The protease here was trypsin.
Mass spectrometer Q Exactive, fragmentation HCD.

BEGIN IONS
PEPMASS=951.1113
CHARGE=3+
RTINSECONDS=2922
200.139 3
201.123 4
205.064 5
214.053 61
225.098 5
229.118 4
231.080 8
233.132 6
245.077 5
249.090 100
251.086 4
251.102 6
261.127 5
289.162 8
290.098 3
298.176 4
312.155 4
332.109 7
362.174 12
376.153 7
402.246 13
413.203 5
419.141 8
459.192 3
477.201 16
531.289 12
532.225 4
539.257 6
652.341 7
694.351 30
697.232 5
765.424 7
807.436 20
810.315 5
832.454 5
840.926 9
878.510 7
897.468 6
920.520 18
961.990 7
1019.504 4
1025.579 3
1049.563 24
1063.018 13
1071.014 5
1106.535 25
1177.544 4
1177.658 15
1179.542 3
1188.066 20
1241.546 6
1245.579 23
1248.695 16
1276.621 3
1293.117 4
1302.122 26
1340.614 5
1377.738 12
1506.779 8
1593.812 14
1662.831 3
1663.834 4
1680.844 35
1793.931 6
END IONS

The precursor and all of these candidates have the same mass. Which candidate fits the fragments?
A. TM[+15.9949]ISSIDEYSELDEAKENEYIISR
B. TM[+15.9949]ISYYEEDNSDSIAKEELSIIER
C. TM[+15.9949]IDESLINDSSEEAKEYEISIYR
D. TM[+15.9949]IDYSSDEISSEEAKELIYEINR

D. b and y ion matches: 4 for A, 4 for B, 6 for C and 26 for D.

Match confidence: 99%
Peak annotations: y2 289.162; y3 402.246; y4 531.289; y5 694.351; y6 807.436; y7 920.520; y8 1049.563; y9 1177.658; y10 1248.695; y11 1377.738; y12 1506.779; y13 1593.812; y14 1680.844; y14(2+) 840.926; y15 1793.931; y15(2+) 897.468; y16(2+) 961.990; y17(2+) 1019.504; y18(2+) 1063.018; y19(2+) 1106.535; y20(2+) 1188.066; y21(2+) 1245.579; y22(2+) 1302.122; b2 249.090; b3 362.174; b4 477.201; y14-H2O 1662.831; y20-NH3(2+) 1179.542; y22-H2O(2+) 1293.117; b2-H2O 231.080; b3-CH4SO 298.176; b4-CH4SO 413.203; b4-H2O 459.192; int(AK) 200.139; int(IS) 201.123; int(ID) 229.118; int(M[+15.9949]I-CO) 233.132; int(DE) 245.077; int(YS) 251.102; int(M[+15.9949]I) 261.127; int(SSD) 290.098; int(SDE) 332.109; int(M[+15.9949]ID) 376.153; int(SSDE) 419.141; y14-H2O M+1 1663.834